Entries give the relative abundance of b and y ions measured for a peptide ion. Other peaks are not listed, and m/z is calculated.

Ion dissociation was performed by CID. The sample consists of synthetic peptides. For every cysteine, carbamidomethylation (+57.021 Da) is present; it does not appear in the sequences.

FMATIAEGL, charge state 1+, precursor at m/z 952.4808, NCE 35
* 279.116 <32> = b2
* 318.166 <26> = y3
* 350.153 <95> = b3
* 389.203 <88> = y4
* 451.201 <146> = b4
* 502.287 <269> = y5
* 564.285 <648> = b5
* 603.335 <345> = y6
* 635.322 <430> = b6
* 674.372 <316> = y7
* 764.365 <999> = b7
* 805.412 <30> = y8
* 821.386 <841> = b8

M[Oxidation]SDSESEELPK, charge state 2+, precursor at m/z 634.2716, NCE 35
* 235.075 <240> = b2
* 244.166 <774> = y2
* 308.171 <2> = y5++
* 350.102 <232> = b3
* 357.250 <360> = y3
* 437.134 <207> = b4
* 459.724 <23> = y8++
* 486.292 <247> = y4
* 517.238 <6> = y9++
* 560.754 <2> = y10++
* 566.176 <225> = b5
* 615.335 <257> = y5
* 653.208 <44> = b6
* 702.367 <944> = y6
* 782.251 <95> = b7
* 831.409 <372> = y7
* 911.293 <278> = b8
* 918.441 <891> = y8
* 1024.378 <999> = b9
* 1033.468 <705> = y9
* 1120.500 <150> = y10
* 1121.430 <89> = b10

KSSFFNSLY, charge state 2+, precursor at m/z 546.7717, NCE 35
* 182.081 <416> = y1
* 216.134 <8> = b2
* 225.621 <1> = b4++
* 295.165 <57> = y2
* 299.155 <1> = b5++
* 303.166 <8> = b3
* 356.177 <2> = b6++
* 382.197 <41> = y3
* 399.693 <71> = b7++
* 450.235 <64> = b4
* 456.235 <199> = b8++
* 496.240 <58> = y4
* 597.303 <96> = b5
* 643.309 <52> = y5
* 711.346 <85> = b6
* 790.377 <12> = y6
* 798.378 <194> = b7
* 877.409 <15> = y7
* 911.462 <999> = b8
* 964.441 <2> = y8

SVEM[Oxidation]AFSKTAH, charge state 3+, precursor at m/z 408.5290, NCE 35
* 156.077 <57> = y1
* 187.108 <999> = b2
* 227.114 <6> = y2
* 228.632 <9> = y4++
* 272.148 <37> = y5++
* 316.150 <33> = b3
* 328.162 <27> = y3
* 345.682 <76> = y6++
* 381.201 <62> = y7++
* 454.718 <346> = y8++
* 456.257 <43> = y4
* 463.186 <9> = b4
* 499.237 <10> = b9++
* 534.223 <23> = b5
* 543.289 <38> = y5
* 568.774 <173> = y10++
* 681.291 <6> = b6
* 690.357 <18> = y6
* 761.394 <40> = y7
* 768.323 <3> = b7
* 896.418 <1> = b8